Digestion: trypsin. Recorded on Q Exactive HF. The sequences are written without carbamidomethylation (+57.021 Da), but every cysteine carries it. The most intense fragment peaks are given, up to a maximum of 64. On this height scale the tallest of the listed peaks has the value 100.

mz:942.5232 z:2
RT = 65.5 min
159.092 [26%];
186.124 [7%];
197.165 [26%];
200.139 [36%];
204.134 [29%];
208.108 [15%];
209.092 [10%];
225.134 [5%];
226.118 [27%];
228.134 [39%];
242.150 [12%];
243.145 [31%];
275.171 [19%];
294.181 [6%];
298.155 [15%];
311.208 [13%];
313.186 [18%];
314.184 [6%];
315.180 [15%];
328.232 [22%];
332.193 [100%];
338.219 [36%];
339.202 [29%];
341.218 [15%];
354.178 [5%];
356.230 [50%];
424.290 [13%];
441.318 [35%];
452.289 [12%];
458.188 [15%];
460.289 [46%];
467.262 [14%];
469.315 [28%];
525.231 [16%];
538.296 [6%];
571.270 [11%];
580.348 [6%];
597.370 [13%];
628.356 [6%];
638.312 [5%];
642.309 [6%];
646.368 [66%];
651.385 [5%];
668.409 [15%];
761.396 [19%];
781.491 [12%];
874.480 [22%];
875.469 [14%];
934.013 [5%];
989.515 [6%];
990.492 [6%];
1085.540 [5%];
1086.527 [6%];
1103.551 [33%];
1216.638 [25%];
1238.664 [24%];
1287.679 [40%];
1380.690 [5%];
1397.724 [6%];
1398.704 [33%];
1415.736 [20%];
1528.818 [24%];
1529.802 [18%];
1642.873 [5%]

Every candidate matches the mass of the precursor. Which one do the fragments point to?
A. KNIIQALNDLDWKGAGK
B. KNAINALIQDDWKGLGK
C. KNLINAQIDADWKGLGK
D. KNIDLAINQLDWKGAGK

Option A: KNIIQALNDLDWKGAGK.

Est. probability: 99%
Fragment assignments: y4 at 332.193, y6 at 646.368, b3 at 356.230, y5 at 460.289, y12 at 1287.679, int(NI) at 228.134, b3-H2O at 338.219, int(NI-CO) at 200.139, a4 at 441.318, y10 at 1103.551, y13-NH3 at 1398.704, b2 at 243.145, y2 at 204.134, b3-NH3 at 339.202, b4 at 469.315, b2-NH3 at 226.118, Imm-W at 159.092, y11 at 1216.638, b11 at 1238.664, y14 at 1528.818, a3 at 328.232, y8 at 874.480, y13 at 1415.736, y7 at 761.396, y3 at 275.171, int(IQA) at 313.186, int(WK) at 315.180, int(NDLD) at 458.188, int(NII) at 341.218, b6 at 668.409, b5 at 597.370, b4-NH3 at 452.289, int(IQ) at 242.150, b7 at 781.491, y2-H2O at 186.124, y13-H2O at 1397.724, b5-NH3 at 580.348, y9 at 989.515, y10-NH3 at 1086.527, y4-H2O at 314.184, b6-NH3 at 651.385, y10-H2O at 1085.540, precursor-NH3++ at 934.013, b2-H2O at 225.134